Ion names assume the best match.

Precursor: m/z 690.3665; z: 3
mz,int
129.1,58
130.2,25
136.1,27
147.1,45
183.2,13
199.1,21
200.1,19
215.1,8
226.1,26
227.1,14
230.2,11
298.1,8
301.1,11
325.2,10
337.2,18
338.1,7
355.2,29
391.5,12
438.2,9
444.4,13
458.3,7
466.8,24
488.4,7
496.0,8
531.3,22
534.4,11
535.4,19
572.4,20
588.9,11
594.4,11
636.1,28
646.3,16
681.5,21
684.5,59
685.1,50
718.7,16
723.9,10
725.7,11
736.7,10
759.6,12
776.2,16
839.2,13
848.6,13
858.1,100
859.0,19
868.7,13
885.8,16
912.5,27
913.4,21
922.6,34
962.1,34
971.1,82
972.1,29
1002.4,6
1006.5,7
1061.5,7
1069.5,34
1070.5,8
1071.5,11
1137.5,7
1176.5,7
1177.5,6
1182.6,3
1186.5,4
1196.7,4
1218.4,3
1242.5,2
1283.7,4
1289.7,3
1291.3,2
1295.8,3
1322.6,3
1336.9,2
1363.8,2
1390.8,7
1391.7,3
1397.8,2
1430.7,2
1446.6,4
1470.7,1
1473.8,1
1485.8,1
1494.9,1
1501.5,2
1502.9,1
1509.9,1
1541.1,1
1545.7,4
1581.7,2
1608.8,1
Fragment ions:
129.1 y_1-H2O
147.1 y_1
226.1 b_2
337.2 b_3-H2O
355.2 b_3
466.8 y_9++
531.3 y_10++
572.4 y_6-H2O or y_16+++
588.9 y_11++
684.5 precursor-H2O+++
858.1 y_16++
912.5 b_17++
922.6 y_17++
962.1 b_18++
971.1 y_18++
1061.5 y_10
1137.5 b_10
1176.5 y_11
1177.5 y_11 isotope
1289.7 y_12
1390.8 y_13
1391.7 y_13 isotope
Potential peptides:
- KPEPVQTLDEARDGISSVK: confident, 99%
Share of listed intensity explained: 47%; Taxon: Mus musculus

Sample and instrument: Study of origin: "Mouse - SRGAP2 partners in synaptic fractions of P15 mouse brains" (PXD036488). Sampled organism(s): Mus musculus. Synaptic membranes were prepared by subcellular fractionation and solubilised in CHAPS, then co-immunoprecipitated with antibody cross-linked to protein G magnetic beads. Proteins were digested on the beads with trypsin/LysC and desalted on C18 StageTips. LC-MS/MS was run on an Orbitrap Fusion. Conditions of this sample: strain: Swiss; material: brain synaptic membrane fraction; time: postnatal day 15; extract: co-immunoprecipitation, on-bead tryptic digest. Proteins were subjected to digestion with trypsin. Instrument = Orbitrap Fusion; fragmentation = HCD. Fragment m/z values are accurate only to about 0.5.